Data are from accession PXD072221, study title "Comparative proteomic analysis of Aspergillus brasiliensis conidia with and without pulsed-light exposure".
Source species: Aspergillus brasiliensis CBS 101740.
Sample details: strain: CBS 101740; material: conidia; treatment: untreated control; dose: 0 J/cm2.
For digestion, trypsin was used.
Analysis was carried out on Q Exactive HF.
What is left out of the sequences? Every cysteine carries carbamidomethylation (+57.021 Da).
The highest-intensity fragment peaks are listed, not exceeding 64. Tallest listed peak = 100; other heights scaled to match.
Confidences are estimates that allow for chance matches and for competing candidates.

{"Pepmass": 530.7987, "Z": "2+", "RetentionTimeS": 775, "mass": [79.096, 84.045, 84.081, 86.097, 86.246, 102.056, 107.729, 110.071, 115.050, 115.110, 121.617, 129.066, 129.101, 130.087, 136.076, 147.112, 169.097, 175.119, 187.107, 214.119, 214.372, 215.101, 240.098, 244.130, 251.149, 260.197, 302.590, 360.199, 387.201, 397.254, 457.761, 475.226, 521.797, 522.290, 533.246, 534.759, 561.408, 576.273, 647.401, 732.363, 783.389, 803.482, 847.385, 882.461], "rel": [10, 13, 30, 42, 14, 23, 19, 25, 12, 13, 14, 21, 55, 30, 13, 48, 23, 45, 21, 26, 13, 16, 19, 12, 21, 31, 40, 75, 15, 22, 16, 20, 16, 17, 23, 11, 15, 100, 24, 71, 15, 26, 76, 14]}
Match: EQGVHLHLK
Reliability: 99%
Modifications: none
Theoretical neutral mass: 1059.5825 Da
Matched intensity: 39%
Bond coverage: 5 of 8
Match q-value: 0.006
Protein: 60S ribosomal protein L21 (ASPBRDRAFT_37781, A0A1L9UUU2)
Residues: 70-78
Precursor neutral mass: 1059.583 Da
Order not shown by the fragments: E1-Q2, G3-V4, H5-L6
Marked peaks: 147.112 [y1]; 260.197 [y2]; 397.254 [y3]; 647.401 [y5]; 803.482 [y7]; 129.101 [y1-H2O]; 130.087 [y1-NH3]; 457.761 [y8-NH3++]; 240.098 [b2-H2O]; 533.246 [b5-H2O]; 783.389 [b7-H2O]; 102.056 [a1]; 521.797 [prec-H2O++]; 522.290 [prec-NH3++]; 84.045 [immonium E-H2O]; 84.081 [immonium K-NH3]; 86.097 [immonium L/I]; 110.071 [immonium H]